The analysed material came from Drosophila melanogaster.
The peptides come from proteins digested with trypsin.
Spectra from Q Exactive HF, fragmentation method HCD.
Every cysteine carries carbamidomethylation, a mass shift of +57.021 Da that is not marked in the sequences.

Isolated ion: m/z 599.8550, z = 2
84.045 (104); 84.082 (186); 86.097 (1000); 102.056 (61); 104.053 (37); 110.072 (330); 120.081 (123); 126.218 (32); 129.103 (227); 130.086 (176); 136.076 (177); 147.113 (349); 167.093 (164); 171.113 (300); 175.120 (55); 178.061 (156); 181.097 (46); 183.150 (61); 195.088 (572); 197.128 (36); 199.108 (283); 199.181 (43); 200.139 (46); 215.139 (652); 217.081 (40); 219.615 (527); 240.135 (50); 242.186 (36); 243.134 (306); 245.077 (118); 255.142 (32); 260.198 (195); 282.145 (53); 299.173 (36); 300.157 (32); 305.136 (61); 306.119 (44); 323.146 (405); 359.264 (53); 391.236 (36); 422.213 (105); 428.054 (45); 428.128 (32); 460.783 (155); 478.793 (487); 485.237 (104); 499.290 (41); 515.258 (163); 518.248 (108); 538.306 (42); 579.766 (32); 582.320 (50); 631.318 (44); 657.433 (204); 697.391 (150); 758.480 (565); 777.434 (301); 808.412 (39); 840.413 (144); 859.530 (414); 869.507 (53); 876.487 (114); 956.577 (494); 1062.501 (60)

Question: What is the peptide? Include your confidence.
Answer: IEPTTGQIVLK
ID confidence: 0.99

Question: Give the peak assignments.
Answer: 84.045 is Imm-E-H2O | 84.082 is Imm-K-NH3 | 86.097 is Imm-L/I | 102.056 is Imm-E | 129.103 is y1-H2O | 130.086 is y1-NH3 | 147.113 is y1 | 171.113 is int(PT-CO) | 181.097 is int(PT-H2O) | 199.108 is int(PT) | 215.139 is a2 | 242.186 is y2-H2O | 243.134 is b2 | 260.198 is y2 | 282.145 is int(PTT-H2O) | 299.173 is int(GQI) | 300.157 is int(PTT) | 359.264 is y3 | 478.793 is y9 2+ | 485.237 is int(PTTGQ) | 657.433 is y6 | 758.480 is y7 | 859.530 is y8 | 956.577 is y9
Apparently also in the isolation window: GHQVPAAFMIK, charge 2, m/z 599.82; its peaks: 195.088 is b2 | 323.146 is b3 | 391.236 is y3 | 422.213 is b4 | 538.306 is y4 | 777.434 is y7 | 808.412 is b8